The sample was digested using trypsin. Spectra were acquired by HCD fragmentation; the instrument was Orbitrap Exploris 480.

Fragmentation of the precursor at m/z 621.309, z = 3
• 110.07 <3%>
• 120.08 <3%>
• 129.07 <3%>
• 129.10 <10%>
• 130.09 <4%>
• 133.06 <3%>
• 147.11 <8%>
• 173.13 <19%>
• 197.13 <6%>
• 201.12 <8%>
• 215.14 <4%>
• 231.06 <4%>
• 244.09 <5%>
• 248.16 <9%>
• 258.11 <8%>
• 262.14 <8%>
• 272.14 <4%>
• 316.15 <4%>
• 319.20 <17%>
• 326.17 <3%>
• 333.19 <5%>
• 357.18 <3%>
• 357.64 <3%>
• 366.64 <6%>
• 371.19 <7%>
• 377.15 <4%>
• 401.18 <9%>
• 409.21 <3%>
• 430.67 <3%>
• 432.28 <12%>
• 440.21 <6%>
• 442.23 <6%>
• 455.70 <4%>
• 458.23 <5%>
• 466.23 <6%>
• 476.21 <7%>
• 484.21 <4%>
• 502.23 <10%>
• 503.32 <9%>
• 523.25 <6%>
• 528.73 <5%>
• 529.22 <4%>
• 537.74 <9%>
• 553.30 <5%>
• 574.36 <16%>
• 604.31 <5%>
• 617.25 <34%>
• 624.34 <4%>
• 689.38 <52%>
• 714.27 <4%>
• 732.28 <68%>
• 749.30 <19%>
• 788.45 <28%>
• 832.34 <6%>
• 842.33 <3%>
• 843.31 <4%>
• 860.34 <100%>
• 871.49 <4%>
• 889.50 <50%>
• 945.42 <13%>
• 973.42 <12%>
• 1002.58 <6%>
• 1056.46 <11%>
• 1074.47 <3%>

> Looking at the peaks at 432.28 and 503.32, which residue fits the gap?
The spacing comes out at 71.04. That corresponds to alanine (A), residue mass 71.04.

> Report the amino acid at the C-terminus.
K = lysine.

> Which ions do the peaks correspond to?
y1 (147.11) | y2 (248.16) | y3 (319.20) | y4 (432.28) | y5 (503.32) | y6 (574.36) | y7 (689.38) | y8 (788.45) | y9 (889.50) | y10 (1002.58) | b2 (272.14) | b3 (401.18) | b4 (502.23) | b5 (617.25) | b6 (732.28) | b6 2+ (366.64) | b7 (860.34) | b7 2+ (430.67) | b8 (973.42) | b9 (1074.47) | b9 2+ (537.74) | y1-H2O (129.10) | y1-NH3 (130.09) | y9-H2O (871.49) | b4-H2O (484.21) | b6-H2O (714.27) | b6-H2O 2+ (357.64) | b7-H2O (842.33) | b7-NH3 (843.31) | b9-H2O (1056.46) | b9-H2O 2+ (528.73) | b9-NH3 2+ (529.22) | a7 (832.34) | a8 (945.42) | internal-TV-CO (173.13) | internal-IT-H2O (197.13) | internal-TV (201.12) | internal-IT (215.14) | internal-DD (231.06) | internal-DQ (244.09) | internal-DAA (258.11) | internal-TVD (316.15) | internal-DQI (357.18) | internal-DAAL (371.19) | internal-DQIT (458.23)

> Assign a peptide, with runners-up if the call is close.
#1 RDETDDQITVDAALATK | 99%